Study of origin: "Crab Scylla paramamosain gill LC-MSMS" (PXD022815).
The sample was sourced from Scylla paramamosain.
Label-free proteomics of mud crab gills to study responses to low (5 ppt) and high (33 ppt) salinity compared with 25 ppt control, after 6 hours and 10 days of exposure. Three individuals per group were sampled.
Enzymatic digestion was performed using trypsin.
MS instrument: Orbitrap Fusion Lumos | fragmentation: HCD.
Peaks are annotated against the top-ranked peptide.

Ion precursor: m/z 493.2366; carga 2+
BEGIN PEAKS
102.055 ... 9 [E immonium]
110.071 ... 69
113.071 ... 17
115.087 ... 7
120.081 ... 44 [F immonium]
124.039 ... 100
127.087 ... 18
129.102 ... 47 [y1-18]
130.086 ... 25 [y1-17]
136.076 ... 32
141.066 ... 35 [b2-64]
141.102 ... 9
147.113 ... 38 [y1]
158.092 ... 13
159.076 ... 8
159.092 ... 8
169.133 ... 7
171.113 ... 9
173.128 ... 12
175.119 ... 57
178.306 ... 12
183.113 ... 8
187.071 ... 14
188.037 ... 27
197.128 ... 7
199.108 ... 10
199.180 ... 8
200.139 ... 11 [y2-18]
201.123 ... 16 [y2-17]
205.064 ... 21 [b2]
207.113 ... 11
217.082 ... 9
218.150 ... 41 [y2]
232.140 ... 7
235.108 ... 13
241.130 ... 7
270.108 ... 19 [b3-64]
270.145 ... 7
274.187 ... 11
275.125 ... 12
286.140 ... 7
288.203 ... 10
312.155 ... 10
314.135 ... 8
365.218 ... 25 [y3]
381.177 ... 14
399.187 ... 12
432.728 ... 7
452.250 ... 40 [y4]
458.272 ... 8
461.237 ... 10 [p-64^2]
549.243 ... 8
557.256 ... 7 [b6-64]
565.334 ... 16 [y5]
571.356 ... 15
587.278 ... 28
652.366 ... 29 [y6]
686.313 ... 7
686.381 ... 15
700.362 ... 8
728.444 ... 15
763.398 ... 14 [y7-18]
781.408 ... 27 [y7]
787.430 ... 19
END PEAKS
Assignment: GM(+15.99)ESLSFAK
ID confidence: 99%
Mods: oxidation on M2 | Mass error: +0.0 ppm | Bond coverage: 7 of 8 | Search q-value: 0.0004 | Source protein: Class II aldolase/adducin N-terminal domain-containing protein (O3P69_017612, A0AAW0TXE0) | Taxon: Scylla paramamosain | Order not fixed by the main ion series: G1-M2